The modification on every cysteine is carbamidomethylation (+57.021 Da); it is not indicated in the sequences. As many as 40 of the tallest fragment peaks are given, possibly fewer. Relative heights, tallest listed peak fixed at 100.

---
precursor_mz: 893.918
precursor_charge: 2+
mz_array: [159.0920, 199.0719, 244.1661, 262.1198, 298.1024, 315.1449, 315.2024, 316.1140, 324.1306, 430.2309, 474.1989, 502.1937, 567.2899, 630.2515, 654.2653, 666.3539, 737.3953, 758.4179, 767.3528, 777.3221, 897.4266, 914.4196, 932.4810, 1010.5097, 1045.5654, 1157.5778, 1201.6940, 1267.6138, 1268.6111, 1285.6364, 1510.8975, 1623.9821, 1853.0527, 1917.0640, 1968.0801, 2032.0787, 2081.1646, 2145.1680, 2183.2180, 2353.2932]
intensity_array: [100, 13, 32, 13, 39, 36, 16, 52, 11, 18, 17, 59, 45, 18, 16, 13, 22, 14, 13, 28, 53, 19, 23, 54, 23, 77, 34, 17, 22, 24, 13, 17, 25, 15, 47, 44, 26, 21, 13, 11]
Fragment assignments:
159.0920  W immonium
1157.5778  y10
502.1937  b4
1010.5097  y9
897.4266  y8
316.1140  b3
567.2899  y5
298.1024  b3-18
315.1449  int(WQ)
244.1661  y2
777.3221  b6
1285.6364  y11
737.3953  y7
1268.6111  y11-17
630.2515  b5
430.2309  y4
474.1989  a4
315.2024  y3
666.3539  y6
324.1306  int(HDA)
Candidate sequences:
1. (+27.99)-ASEWQFLCAVHDAPK (prob. 0.75)
2. AS(+27.99)EWQFLCAVHDAPK (prob. 0.10)

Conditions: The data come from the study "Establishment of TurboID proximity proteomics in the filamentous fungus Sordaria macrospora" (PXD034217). Taxonomy: Sordaria macrospora. Sample conditions: material: mycelium; medium: Sordaria Westergaard's medium with 50 nM biotin and 40 mg/L arginine; time: 4 days growth; treatment: biotin boost 10 µM, 30 min; extract: biotin affinity purification (Strep-Tactin). The protease here was trypsin. MS instrument: Q Exactive HF. Multiply charged fragments may be listed at their singly charged m/z, since the data were charge-deconvoluted.